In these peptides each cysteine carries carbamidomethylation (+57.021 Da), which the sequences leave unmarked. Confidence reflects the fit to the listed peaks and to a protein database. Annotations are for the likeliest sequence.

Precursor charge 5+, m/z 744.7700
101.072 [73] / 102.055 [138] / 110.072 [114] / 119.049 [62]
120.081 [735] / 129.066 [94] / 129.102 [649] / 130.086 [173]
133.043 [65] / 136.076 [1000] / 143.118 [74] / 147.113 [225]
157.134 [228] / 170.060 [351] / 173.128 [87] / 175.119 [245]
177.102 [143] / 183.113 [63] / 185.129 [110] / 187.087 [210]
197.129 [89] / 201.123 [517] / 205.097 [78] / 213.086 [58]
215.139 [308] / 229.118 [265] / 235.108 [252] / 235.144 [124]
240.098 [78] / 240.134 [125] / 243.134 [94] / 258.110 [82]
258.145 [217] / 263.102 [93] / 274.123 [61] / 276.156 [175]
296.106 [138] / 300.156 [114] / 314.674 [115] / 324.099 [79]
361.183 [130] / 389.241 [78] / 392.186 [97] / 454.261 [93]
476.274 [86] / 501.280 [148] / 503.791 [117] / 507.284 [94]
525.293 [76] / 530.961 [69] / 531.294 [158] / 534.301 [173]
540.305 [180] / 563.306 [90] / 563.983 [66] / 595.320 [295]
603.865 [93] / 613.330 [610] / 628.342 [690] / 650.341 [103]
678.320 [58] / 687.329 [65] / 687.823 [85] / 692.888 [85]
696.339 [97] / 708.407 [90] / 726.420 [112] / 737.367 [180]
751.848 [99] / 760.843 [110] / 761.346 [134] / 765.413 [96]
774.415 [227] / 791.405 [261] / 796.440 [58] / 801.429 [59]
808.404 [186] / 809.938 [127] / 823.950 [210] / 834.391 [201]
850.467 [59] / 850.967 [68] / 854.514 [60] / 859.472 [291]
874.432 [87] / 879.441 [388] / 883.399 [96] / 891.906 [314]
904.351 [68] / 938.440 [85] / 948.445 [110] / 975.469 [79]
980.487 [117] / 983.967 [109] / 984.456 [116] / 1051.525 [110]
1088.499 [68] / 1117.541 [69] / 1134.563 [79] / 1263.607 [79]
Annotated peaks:
136.076,Y immonium
120.081,F immonium
129.102,y1-H2O
613.330,b5
215.139,a2
595.320,b5-H2O
859.472,b14²⁺
774.415,b12²⁺
147.113,y1
258.145,y2-H2O
823.950,b13²⁺
808.404,y8
737.367,y7
276.156,y2
130.086,y1-NH3
102.055,a1
300.156,int(ALD)
726.420,b6
650.341,y6
765.413,b12-H2O²⁺
243.134,b2
603.865,b10-H2O²⁺
563.306,y5
708.407,b6-H2O
476.274,y4
692.888,b11²⁺
389.241,y3
850.967,b14-NH3²⁺
133.043,C(cam) immonium
854.514,b7
850.467,b14-H2O²⁺
Candidate peptides:
1. EIVRDIKEKLCYVALDFEQ(+0.98)EMAMVASSSSLEK [good]
2. EIVRDIKEKLCYVALDFEQEMAMVASSSSLEK as its M+1 isotope [speculative]
A deamidated peptide is hard to tell from a heavier isotope of the unmodified one.
PTMs: deamidation on Q19
Calculated monoisotopic mass: 3718.8144 Da
Intensity explained: 42%
Bond coverage: 16 of 31
Organism: Homo sapiens

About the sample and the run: The sample originates from Homo sapiens. The study maps proteome changes in primary human peripheral blood mononuclear cells after inflammatory stimulation and after treatment of activated cells with the glucocorticoid dexamethasone. This dataset holds the nuclear protein fraction of stimulated, dexamethasone-treated cells from three donors, each split into four fractions and measured twice. Sample details: material: peripheral blood mononuclear cells; treatment: inflammatory stimulation plus dexamethasone; extract: nuclear proteins; method: Q Exactive LC-MS/MS. The protease used was trypsin. Dissociation method: HCD.